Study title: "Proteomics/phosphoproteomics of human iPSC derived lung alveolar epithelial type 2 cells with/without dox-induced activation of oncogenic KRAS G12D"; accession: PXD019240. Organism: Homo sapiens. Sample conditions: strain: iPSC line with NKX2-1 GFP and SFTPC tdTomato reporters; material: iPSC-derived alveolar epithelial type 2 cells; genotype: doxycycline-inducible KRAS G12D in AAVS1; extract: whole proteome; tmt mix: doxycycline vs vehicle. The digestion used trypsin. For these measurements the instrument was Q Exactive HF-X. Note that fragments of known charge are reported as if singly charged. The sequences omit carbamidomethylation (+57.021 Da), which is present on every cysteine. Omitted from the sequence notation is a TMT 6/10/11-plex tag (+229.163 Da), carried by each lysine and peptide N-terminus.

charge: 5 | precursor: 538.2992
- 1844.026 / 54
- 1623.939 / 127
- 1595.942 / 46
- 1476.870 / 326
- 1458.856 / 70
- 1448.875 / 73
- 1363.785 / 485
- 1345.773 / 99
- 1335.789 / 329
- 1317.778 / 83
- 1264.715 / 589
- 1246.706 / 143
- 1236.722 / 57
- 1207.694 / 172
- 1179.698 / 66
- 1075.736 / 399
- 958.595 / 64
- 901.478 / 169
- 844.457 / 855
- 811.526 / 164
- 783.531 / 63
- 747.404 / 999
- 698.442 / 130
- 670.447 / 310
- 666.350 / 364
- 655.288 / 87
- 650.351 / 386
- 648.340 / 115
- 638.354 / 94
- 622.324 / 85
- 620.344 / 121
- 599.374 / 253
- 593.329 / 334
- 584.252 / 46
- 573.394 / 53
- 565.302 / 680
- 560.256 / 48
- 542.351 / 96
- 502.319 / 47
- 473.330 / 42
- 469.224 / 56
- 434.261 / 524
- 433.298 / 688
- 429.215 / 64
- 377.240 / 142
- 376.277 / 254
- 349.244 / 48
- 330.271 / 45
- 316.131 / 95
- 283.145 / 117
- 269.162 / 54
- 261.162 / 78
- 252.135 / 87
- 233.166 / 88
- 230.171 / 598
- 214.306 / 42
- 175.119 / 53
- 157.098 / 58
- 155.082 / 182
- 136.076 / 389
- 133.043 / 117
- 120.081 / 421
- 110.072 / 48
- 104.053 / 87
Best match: FGMTPSKGVLFYGPPGCGK
Certainty: 99%
Chemical formula: C116[13C]12H198N25[15N]3O30S2; Monoisotopic mass: 2686.4584 Da; Explained intensity: 85%; Cleavages seen: 16 of 18; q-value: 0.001; Source protein: Transitional endoplasmic reticulum ATPase (VCP, P55072); Position in protein: 506-524; Organism: Homo sapiens; Observed mass: 2686.460 Da
What each peak is: 104.05 = imm(M), 120.08 = imm(F), 133.04 = imm(C(cam)), 136.08 = imm(Y), 155.08 = internal-GP, 157.10 = internal-GV, 230.17 = intact tag, 233.17 = internal-LF-CO, 252.14 = internal-GPP, 261.16 = internal-LF, 349.24 = a1, 376.28 = y1, 377.24 = b1, 433.30 = y2, 434.26 = b2, 502.32 = internal-SKG, 542.35 = internal-PSK, 565.30 = b3, 593.33 = y3, 599.37 = internal-PSKG, 638.35 = a4, 648.34 = b4-H2O, 650.35 = y4, 666.35 = b4, 698.44 = internal-PSKGV, 747.40 = y5, 811.53 = internal-PSKGVL, 844.46 = y6, 901.48 = y7, 1179.70 = a7, 1207.69 = b7, 1236.72 = a8, 1246.71 = b8-H2O, 1264.72 = b8, 1335.79 = a9, 1345.77 = b9-H2O, 1363.79 = b9, 1448.88 = a10, 1458.86 = b10-H2O, 1476.87 = b10, 1595.94 = a11, 1623.94 = b11, 1844.03 = b13